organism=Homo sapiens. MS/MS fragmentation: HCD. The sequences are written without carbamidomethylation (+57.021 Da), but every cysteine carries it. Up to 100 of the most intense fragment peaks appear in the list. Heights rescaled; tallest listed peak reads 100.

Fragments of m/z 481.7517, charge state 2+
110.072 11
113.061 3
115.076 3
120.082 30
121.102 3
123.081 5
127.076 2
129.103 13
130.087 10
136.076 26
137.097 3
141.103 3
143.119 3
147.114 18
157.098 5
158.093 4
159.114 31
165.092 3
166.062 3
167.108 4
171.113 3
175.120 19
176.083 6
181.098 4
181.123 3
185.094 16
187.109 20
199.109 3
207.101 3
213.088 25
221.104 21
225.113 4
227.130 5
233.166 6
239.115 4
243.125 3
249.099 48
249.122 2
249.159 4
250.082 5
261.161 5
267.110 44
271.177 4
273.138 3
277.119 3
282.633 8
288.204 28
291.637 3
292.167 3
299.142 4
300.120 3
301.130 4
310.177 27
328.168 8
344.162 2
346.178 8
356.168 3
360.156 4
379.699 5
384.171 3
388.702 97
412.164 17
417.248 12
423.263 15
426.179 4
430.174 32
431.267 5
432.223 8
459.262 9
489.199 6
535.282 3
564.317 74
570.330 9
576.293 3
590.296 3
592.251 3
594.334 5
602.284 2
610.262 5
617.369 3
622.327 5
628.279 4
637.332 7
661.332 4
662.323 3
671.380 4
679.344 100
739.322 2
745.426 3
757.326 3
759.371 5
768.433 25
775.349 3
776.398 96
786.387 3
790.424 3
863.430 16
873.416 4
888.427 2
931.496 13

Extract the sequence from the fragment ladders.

Given a precursor m/z of 481.7517 and a charge of 2+, the neutral mass equals 961.489 Da.

y series, reading in from the C-terminus, initial value water plus a proton (19.018):
y1 175.120: +156.102 = R
y2 288.204: +113.084 = L/I
y3 417.248: +129.044 = E
y4 564.317: +147.069 = F
y5 679.344: +115.027 = D
y6 776.398: +97.054 = P
y7 863.430: +87.032 = S
Last y ion to MH+: 99.07 = V

Answer: the peptide is VSPDFELR, with calculated mass 961.487 Da. The masses do not tell L from I, so that choice is not read from the ladders.

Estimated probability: 0.99
Peak labels: y5 (679.34), y6++ (388.70), y6 (776.40), y4 (564.32), a2 (159.11), immonium F (120.08), y2 (288.20), internal PD (213.09), b2 (187.11), y1 (175.12), internal SP (185.09), y7 (863.43), y3 (417.25), y7++ (432.22), internal PDFE (489.20), y6-NH3 (759.37), y6-H2O++ (379.70), internal SP-CO (157.10), internal PDF (360.16), y1-NH3 (158.09), y2-NH3 (271.18), y5-H2O (661.33), y5-NH3 (662.32), internal FE (277.12), internal SPD (300.12), internal PDFEL (602.28)